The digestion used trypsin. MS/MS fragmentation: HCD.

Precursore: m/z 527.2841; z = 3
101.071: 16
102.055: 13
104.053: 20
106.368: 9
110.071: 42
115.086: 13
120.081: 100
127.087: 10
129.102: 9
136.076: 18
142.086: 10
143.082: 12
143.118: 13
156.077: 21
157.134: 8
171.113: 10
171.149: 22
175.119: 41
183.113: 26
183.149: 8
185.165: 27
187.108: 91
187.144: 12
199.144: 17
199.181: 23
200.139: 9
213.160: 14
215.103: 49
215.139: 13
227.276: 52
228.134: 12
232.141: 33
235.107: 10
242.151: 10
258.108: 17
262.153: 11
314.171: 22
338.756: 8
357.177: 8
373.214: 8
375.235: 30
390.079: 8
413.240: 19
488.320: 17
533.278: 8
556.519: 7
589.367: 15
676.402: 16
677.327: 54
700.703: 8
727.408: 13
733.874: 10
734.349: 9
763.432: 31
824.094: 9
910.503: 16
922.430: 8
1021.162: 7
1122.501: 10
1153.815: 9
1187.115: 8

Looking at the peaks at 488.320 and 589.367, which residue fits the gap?
Peak-to-peak difference 101.047; matches threonine (T), residue mass 101.048.

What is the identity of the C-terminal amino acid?
R (arginine).

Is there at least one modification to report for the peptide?
None to report.

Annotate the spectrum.
175.119: y1 +R, 262.153: y2 +S, 375.235: y3 +L, 488.320: y4 +I, 589.367: y5 +T, 676.402: y6 +S, 763.432: y7 +S, 910.503: y8 +F, 215.103: b2 +DV, 314.171: b3 +V, 413.240: b4 +V, 373.214: y7-H2O++, 187.108: a2, 242.151: internal VAA, 258.108: internal AAD, 357.177: internal VAAD, 120.081: F immonium

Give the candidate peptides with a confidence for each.
DVVVAADFSSTILSR [0.99]

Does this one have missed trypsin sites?
No missed sites.

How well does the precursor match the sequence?
From the calculated m/z, 527.2824, an error of +3.2 ppm follows.

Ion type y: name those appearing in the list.
y1, y2, y3, y4, y5, y6, y7 and y8.